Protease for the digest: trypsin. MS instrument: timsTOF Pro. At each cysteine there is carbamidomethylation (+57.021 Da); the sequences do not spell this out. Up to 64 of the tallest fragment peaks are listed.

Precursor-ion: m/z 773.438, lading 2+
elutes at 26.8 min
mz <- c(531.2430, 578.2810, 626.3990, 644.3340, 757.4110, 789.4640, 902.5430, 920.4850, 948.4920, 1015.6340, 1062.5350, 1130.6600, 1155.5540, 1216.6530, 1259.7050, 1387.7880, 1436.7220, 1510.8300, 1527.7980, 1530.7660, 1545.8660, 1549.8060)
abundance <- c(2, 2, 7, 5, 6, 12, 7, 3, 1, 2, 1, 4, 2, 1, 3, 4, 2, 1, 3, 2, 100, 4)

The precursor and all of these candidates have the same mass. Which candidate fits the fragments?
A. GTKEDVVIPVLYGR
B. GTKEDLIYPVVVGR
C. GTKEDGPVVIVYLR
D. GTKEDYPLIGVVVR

Option B.

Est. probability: 99%
Identified fragments:
- 531.2430: b5
- 626.3990: y6
- 644.3340: b6
- 757.4110: b7
- 789.4640: y7
- 902.5430: y8
- 920.4850: b8
- 1015.6340: y9
- 1130.6600: y10
- 1259.7050: y11
- 1387.7880: y12
- 1545.8660: precursor